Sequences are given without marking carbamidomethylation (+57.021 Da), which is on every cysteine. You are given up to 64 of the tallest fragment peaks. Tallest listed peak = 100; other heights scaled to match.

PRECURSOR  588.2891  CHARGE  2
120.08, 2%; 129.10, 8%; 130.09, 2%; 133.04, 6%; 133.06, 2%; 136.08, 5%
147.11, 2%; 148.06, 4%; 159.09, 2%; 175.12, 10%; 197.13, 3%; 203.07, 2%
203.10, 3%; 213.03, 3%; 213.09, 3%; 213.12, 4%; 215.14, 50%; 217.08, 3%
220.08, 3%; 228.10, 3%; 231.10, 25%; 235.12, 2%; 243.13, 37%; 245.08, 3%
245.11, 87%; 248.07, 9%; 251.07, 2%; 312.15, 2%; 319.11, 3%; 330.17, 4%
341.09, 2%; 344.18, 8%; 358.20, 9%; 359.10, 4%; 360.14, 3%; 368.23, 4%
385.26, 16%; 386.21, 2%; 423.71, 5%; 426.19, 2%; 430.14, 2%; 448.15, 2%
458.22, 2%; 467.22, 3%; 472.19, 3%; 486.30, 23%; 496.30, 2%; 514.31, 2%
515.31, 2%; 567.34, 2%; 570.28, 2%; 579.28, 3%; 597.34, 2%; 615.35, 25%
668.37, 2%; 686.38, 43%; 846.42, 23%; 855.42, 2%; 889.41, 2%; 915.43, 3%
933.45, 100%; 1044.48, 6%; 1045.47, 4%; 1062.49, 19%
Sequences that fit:
1. LESCAETPIR (prob. 0.99)
PTMs: only the fixed ones; Monoisotopic mass: 1174.5652 Da; Mass error: -1.3 ppm; Matched intensity: 71%; From protein: glycerophosphodiester phosphodiesterase (AO090001000113, Q2UP49); Taxon: Aspergillus oryzae
Ion assignments: imm C(cam) = 133.04, y1 = 175.12, int(ET-CO) = 203.10, int(ET-H2O) = 213.09, a2 = 215.14, int(ES) = 217.08, int(SC-CO) = 220.08, int(ET) = 231.10, b2 = 243.13, int(SC) = 248.07, b3-H2O = 312.15, int(SCA) = 319.11, b3 = 330.17, y3-NH3 = 368.23, y3 = 385.26, y7²⁺ = 423.71, int(ESCA) = 448.15, y8-H2O²⁺ = 458.22, y8²⁺ = 467.22, y4 = 486.30, precursor-H2O²⁺ = 579.28, y5-H2O = 597.34, y5 = 615.35, y6-H2O = 668.37, y6 = 686.38, y7 = 846.42, y8-H2O = 915.43, y8 = 933.45, y9-H2O = 1044.48, y9-NH3 = 1045.47, y9 = 1062.49

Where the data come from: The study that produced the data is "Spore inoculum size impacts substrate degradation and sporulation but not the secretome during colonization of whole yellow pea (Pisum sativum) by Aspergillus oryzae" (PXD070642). The study covers Lathyrus oleraceus and Aspergillus oryzae RIB40. Sample conditions: material: aqueous extract of colonized pea; time: 7 days; medium: whole yellow pea (solid-state fermentation). Peptides were produced with trypsin as the protease. MS used: Orbitrap Exploris 480.